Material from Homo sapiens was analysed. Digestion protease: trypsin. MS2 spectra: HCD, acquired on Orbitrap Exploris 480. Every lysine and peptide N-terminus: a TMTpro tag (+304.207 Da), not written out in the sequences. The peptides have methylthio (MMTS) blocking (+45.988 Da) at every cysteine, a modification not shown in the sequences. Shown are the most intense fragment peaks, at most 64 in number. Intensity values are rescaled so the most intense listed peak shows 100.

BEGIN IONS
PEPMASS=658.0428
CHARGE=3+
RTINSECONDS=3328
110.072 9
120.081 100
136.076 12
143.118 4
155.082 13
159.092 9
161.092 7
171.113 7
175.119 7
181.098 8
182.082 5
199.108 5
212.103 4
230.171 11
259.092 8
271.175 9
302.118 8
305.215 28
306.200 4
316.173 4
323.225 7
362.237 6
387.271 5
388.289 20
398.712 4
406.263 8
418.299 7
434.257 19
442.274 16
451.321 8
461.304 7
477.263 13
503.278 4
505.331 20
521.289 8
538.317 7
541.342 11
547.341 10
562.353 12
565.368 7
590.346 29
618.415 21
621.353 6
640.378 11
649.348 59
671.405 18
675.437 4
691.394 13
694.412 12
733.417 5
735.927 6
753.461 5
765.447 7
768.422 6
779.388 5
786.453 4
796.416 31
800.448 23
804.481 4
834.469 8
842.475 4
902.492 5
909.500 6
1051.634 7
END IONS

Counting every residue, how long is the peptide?
It contains 12 residues.

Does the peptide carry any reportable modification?
No modifications to list.

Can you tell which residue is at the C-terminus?
Alanine, written A.

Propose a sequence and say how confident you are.
ESQFLKEELVAA [secure, 99%]

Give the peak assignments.
y2 161.092, b1 434.257, b2 521.289, b3 649.348, b4 796.416, b5 909.500, b6^2+ 671.405, b7^2+ 735.927, b8^2+ 800.448, b2-H2O 503.278, b4-NH3 779.388, a1 406.263, a3 621.353, a4 768.422, int LKE 675.437, int KEE 691.394, int LKEE 804.481, Imm-F 120.081, intact tag 305.215

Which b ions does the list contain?
b1, b2, b3, b4, b5, b6, b7 and b8.

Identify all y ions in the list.
y2.